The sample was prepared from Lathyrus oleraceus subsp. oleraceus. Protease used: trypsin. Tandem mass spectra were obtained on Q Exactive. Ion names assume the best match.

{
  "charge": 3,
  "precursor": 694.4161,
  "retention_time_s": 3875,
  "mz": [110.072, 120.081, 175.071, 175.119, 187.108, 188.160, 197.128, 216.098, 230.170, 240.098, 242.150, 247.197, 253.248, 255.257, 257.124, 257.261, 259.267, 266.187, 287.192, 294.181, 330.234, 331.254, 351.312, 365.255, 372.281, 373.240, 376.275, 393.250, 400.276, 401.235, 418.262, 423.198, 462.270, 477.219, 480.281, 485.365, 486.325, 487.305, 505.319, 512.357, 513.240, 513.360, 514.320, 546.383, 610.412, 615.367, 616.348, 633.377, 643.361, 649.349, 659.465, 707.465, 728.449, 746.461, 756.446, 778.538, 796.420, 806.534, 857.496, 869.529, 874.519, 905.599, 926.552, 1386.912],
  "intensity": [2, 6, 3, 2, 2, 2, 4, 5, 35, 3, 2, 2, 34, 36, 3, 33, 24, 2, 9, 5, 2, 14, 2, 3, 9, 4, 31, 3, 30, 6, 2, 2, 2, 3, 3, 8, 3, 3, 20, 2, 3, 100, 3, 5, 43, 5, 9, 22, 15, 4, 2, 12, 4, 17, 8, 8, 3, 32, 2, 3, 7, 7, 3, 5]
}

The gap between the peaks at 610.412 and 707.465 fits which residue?
Here the gap is 97.053, a match for proline (P) with its residue mass of 97.053.

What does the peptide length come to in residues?
Number of residues: 15.

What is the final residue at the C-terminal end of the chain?
The residue is lysine (K).

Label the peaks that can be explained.
175.071 internal SS, 187.108 internal VS, 197.128 internal PV, 216.098 internal SQ, 230.170 tag ion, 242.150 internal QL, 257.124 internal QQ, 287.192 b1, 294.181 internal PPV, 372.281 a2, 376.275 y1, 393.250 internal PPVV, 400.276 b2, 480.281 internal PPVVS, 485.365 a3, 487.305 y2-H2O, 505.319 y2, 513.360 b3, 610.412 b4, 615.367 y3-H2O, 616.348 y3-NH3, 633.377 y3, 707.465 b5, 728.449 y4-H2O, 746.461 y4, 778.538 a6, 806.534 b6, 857.496 y5-NH3, 874.519 y5, 905.599 b7

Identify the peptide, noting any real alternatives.
(+229.16)-GLLPPVVSSQQLQEK(+229.16)
Confidence: very high

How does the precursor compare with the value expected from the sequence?
Expected m/z 694.4172; deviation -1.6 ppm.

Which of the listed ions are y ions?
y1, y2, y3, y4 and y5.

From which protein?
Malic enzyme (KIW84_070459, A0A9D4ZTM9, Pisum sativum), residues 79 to 93.